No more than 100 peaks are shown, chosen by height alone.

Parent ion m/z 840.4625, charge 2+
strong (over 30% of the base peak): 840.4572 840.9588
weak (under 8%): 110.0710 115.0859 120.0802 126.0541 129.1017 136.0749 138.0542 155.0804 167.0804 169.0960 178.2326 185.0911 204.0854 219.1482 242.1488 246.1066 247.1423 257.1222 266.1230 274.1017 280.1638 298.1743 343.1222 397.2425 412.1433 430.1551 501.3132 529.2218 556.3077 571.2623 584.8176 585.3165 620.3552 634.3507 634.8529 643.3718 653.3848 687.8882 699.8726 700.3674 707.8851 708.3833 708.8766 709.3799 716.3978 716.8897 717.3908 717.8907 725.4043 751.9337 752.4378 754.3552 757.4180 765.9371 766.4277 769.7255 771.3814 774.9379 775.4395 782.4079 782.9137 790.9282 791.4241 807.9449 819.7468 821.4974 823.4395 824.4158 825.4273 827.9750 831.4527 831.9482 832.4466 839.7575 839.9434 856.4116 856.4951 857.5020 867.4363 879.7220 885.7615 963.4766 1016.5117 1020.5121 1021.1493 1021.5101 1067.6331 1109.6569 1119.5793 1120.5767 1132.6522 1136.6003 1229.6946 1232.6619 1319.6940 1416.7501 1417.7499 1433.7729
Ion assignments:
y5	571.2623
y7 +PR	824.4158
y10 +VGR	1136.6003
y13 +PSI	1433.7729
y13²⁺	717.3908
y14²⁺ +F	790.9282
b2 +VF	247.1423
b6	643.3718
b8 +GR	856.4951
b10 +PR	1109.6569
b12²⁺ +HQ	687.8882
b13²⁺ +G	716.3978
b14²⁺ +V	765.9371
y8-NH3	963.4766
y9-NH3	1020.5121
y10-NH3	1119.5793
y11-NH3	1232.6619
y12-NH3	1319.6940
y13-NH3	1416.7501
y13-H2O²⁺	708.3833
y13-NH3²⁺	708.8766
y14-NH3²⁺	782.4079
b11-NH3	1229.6946
b13-NH3²⁺	707.8851
b14-NH3²⁺	757.4180
a2	219.1482
precursor-H2O²⁺	831.4527
precursor-NH3²⁺	831.9482
precursor²⁺	840.4572
int(PS-H2O)	167.0804
int(PS)	185.0911
int(HQ)	266.1230
int(PSI-H2O)	280.1638
int(PSI)	298.1743
int(PSIV)	397.2425
imm. H	110.0710
imm. F	120.0802
y13-NH3²⁺ M+1	709.3799
y13²⁺ M+1	717.8907
y14-NH3²⁺ M+1	782.9137
y14²⁺ M+1	791.4241
precursor-NH3²⁺ M+1	832.4466
precursor²⁺ M+1	840.9588
b8 M+1	857.5020
y9-NH3 M+1	1021.5101
y10-NH3 M+1	1120.5767
y13-NH3 M+1	1417.7499
Proposed sequence: VFPSIVGRPRHQGVM
Conf.: confident
Alternative assignments: none
Mods: none; Calculated mass: 1678.9090 Da; Bonds covered: 9 of 14; Observed mass: 1678.910 Da

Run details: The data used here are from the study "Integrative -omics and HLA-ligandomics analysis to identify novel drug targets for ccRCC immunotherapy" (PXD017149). The sample was taken from Homo sapiens. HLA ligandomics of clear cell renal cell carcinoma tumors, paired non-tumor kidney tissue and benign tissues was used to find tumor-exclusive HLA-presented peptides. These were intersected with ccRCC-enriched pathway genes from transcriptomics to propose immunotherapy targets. Sample details: material: tumor tissue; clinical group: clear cell renal cell carcinoma; extract: HLA class II peptides (Tü39 and L243 immunoprecipitation). Digestion: none; peptides measured without protease treatment. Tandem mass spectra were obtained on LTQ Orbitrap by means of HCD fragmentation.